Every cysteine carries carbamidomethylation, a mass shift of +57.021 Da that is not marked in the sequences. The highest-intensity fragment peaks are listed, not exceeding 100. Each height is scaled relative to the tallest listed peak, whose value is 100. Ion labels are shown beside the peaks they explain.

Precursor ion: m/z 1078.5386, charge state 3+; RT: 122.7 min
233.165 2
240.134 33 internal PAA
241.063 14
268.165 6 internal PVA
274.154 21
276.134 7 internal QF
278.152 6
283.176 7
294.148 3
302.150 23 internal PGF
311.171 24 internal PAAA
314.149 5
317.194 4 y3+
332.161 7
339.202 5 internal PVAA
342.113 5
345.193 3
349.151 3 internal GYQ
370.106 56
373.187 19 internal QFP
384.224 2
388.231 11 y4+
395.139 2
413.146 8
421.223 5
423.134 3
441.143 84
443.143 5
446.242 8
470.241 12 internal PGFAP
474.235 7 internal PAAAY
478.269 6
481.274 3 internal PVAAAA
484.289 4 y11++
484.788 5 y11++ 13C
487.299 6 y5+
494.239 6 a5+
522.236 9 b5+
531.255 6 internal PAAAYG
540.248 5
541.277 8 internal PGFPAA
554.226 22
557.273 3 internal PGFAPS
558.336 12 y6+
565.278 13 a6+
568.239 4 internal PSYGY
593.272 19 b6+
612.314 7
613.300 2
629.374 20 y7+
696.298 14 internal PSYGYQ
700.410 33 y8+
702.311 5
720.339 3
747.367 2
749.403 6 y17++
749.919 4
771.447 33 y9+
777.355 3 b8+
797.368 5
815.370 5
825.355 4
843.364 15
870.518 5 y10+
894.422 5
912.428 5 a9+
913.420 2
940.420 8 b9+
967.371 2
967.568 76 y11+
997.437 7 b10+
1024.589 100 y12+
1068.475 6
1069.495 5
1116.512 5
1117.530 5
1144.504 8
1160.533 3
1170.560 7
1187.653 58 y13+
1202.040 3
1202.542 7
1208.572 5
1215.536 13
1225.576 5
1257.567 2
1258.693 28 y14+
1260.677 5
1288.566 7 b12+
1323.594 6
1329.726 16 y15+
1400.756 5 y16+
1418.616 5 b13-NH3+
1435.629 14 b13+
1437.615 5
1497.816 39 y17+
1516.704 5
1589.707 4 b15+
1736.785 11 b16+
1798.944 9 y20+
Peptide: GYPGFAPSYGYQFPGFPAAAYGPVAAAAVAAAR
Confidence: very strong, 99%
Modified residues: none
Formula: C155H213N37O40
Monoisotopic mass: 3232.5771 Da
Bonds covered: 23 of 32
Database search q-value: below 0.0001
Observed mass: 3232.594 Da
Order not fixed by the main ion series: G1-F5, P7-S8, Y11-Q12, P14-G15, A31-R33

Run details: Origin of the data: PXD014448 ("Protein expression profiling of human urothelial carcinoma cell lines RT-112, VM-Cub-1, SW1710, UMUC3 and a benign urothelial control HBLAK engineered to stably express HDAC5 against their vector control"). Species: Homo sapiens. The sample: strain: UM-UC-3; material: cultured cells; genotype: empty vector control; health: urothelial carcinoma; medium: DMEM GlutaMAX with 10% fetal calf serum. Cleaved with trypsin. Instrument: Q Exactive (fragmentation by HCD).